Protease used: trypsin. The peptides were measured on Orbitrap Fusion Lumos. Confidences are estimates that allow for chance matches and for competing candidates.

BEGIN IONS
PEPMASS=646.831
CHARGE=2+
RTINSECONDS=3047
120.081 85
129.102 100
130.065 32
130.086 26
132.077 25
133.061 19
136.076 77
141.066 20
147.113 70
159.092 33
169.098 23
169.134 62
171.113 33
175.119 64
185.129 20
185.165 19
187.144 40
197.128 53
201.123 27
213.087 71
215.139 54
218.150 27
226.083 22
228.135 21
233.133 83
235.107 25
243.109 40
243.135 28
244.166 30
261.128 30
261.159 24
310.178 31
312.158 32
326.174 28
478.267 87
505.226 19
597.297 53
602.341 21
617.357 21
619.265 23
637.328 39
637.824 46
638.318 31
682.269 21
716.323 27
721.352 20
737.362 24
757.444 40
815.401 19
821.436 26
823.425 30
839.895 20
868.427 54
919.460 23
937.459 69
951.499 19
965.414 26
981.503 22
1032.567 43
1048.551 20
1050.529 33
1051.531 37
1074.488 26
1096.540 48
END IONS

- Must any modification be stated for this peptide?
  No, none.

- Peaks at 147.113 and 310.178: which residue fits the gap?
  The distance between the peaks is 163.065, which fits the residue mass of tyrosine (Y), 163.063.

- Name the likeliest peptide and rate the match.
  #1 VPDIFQDPAYK | high

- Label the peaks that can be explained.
  y1 at 147.113, y2 at 310.178, y4 at 478.267, y6 at 721.352, y7 at 868.427, y8 at 981.503, y9 at 1096.540, y10^2 at 597.297, b2 at 197.128, b3 at 312.158, b7 at 815.401, y1-H2O at 129.102, y1-NH3 at 130.086, a2 at 169.134, prec-H2O^2 at 637.824, prec-NH3^2 at 638.318, internal PDI at 326.174, internal PDIFQD at 716.323, imm F at 120.081, imm Y at 136.076

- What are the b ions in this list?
  b2, b3 and b7.

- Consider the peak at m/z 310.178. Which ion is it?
  Peak at m/z 310.178, assigned y2: the last 2 residues (YK), charge 1+.

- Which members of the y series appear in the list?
  y1, y2, y4, y6, y7, y8, y9 and y10.